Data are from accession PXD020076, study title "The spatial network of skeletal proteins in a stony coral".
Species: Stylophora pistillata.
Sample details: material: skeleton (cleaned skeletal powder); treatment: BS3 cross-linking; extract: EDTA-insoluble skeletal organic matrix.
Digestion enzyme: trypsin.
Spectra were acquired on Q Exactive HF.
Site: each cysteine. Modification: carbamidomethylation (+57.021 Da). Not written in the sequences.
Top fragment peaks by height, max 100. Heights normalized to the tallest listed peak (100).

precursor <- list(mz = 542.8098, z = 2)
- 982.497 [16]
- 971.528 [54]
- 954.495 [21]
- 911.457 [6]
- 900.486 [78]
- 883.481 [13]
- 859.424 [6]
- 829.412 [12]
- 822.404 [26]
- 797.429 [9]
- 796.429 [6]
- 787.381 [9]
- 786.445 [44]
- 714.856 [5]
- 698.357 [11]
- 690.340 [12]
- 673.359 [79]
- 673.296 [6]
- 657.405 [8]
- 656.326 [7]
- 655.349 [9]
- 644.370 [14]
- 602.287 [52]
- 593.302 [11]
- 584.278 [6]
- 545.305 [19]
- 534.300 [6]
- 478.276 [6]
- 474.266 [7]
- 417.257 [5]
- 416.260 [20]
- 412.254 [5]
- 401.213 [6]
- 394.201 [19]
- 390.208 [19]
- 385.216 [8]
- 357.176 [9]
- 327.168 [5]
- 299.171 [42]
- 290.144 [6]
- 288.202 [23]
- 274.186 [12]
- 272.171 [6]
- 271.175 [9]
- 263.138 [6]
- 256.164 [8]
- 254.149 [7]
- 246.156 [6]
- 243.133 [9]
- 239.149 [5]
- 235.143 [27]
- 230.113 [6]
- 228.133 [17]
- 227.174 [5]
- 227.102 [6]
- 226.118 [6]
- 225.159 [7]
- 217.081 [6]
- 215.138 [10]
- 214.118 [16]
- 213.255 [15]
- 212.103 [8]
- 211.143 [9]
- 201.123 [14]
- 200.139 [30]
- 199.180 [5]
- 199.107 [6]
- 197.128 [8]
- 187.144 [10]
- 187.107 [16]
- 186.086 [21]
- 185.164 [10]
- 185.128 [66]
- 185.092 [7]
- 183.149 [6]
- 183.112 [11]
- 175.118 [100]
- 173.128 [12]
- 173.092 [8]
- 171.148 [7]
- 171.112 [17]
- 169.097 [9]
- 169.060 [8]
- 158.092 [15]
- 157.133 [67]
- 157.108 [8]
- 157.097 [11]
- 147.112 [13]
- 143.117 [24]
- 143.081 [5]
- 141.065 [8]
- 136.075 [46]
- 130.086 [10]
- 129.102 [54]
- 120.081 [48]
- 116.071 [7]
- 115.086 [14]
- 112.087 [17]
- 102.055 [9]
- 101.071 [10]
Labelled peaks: y(1) +R at 175.118, y(2) +I at 288.202, y(3) +Q at 416.260, y(5) +EQ at 673.359, y(6) +L at 786.445, y(7) +N at 900.486, y(8) +A at 971.528, b(2) +IA at 185.128, b(3) +N at 299.171, b(4) +L at 412.254, y(1)-H2O at 157.108, y(1)-NH3 at 158.092, y(5)-H2O at 655.349, y(6)-NH3²⁺ at 385.216, y(8)-NH3 at 954.495, a(2) at 157.133, a(3) at 271.175, int(NLE) at 357.176, Q immonium at 101.071, E immonium at 102.055, R-NH3 immonium at 112.087
Sequence: IANLEQQIR (0.98)
PTMs: none | Precursor mass error: +1.3 ppm | Explained intensity: 41% | Backbone bonds with an ion: 7 of 8 | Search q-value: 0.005 | Protein: Uncharacterized protein (AWC38_SpisGene1473, A0A2B4SXP7) | Order not fixed by the main ion series: E5-Q6